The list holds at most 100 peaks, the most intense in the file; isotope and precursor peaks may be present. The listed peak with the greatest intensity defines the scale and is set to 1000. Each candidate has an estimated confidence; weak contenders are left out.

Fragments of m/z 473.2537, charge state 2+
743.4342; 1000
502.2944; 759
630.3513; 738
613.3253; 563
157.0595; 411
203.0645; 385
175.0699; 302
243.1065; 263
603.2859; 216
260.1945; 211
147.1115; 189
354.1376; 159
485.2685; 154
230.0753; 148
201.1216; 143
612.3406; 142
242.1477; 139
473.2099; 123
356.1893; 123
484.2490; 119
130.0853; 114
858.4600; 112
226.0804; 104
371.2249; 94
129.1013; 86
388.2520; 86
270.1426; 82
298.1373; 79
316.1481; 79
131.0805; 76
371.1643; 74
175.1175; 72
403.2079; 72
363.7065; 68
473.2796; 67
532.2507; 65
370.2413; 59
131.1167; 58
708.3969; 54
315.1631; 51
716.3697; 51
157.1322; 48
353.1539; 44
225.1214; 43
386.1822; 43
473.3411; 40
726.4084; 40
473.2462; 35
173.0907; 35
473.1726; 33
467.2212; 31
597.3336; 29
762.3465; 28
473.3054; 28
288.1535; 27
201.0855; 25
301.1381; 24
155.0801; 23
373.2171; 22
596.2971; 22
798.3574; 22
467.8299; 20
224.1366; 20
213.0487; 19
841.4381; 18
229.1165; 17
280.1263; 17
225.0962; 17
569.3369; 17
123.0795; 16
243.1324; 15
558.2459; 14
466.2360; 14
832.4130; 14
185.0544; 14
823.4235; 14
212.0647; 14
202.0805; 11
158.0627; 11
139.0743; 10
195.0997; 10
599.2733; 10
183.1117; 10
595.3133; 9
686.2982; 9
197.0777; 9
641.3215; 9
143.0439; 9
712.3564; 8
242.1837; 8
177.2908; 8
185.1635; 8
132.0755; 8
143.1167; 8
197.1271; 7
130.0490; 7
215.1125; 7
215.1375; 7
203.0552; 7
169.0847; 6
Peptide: SDLQNQLK
ID confidence: confident, 99%
Error: +0.1 ppm; Matched intensity: 68%; Bond coverage: 7 of 7; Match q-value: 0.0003
Explained peaks: y1 at 147.1115; y2 at 260.1945; y3 at 388.2520; y4 at 502.2944; y5 at 630.3513; y6 at 743.4342; y7 at 858.4600; b2 at 203.0645; b3 at 316.1481; b5 at 558.2459; b6 at 686.2982; y1-H2O at 129.1013; y1-NH3 at 130.0853; y2-H2O at 242.1837; y3-H2O at 370.2413; y3-NH3 at 371.2249; y4-NH3 at 485.2685; y5-NH3 at 613.3253; y6-NH3 at 726.4084; y6-NH3++ at 363.7065; y7-NH3 at 841.4381; b2-H2O at 185.0544; b3-H2O at 298.1373; a2 at 175.0699; a3 at 288.1535; p++ at 473.2462; internal DL-CO at 201.1216; internal QN-CO at 215.1125; internal DL at 229.1165; internal LQ at 242.1477; internal QN at 243.1065; internal LQN at 356.1893; internal QNQ at 371.1643; internal LQNQ at 484.2490

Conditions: Sample species: Arabidopsis thaliana. Enzyme: trypsin. The experiment used Q Exactive as its mass spectrometer. Charge deconvolution was applied to those fragments whose charge was readable.